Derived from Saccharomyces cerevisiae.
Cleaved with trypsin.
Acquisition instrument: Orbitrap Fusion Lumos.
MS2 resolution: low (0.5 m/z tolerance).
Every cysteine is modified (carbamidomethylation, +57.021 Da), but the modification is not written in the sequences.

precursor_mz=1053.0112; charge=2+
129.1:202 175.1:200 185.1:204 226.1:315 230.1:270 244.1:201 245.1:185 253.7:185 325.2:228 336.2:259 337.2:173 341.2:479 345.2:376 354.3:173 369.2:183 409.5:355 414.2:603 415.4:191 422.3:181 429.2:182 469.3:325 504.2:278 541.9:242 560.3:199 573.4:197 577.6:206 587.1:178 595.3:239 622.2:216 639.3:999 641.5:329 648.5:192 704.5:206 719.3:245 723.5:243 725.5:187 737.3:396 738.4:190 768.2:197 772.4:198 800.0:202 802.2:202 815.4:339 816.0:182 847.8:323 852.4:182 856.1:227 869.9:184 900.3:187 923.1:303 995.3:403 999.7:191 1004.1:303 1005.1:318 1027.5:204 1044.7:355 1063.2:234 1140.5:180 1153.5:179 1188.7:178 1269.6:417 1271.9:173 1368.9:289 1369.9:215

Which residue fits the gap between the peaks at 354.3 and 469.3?
A difference of 115.0 is observed; it matches aspartate (D), residue mass 115.0.

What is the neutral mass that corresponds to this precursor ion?
2104.008 Da. Working: subtract the proton mass 1.00728 from the m/z, then multiply by 2.

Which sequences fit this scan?
1) KPQDPNFEAIEVPQS[+79.9663]PTK 98%

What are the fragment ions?
y1-H2O at 129.1; b2 at 226.1; y2-H2O at 230.1; b3-H2O at 336.2; y3 at 345.2; b3 at 354.3; y4-H3PO4 at 414.2; y4-H3PO4 iso1 at 415.4; b4 at 469.3; y5-H2O at 622.2; y6-H3PO4 at 639.3; y12-H2O++ at 704.5; y6-H2O at 719.3; y6 at 737.3; precursor-H3PO4++ at 1004.1; b9 at 1027.5; b10 at 1140.5; b11 at 1269.6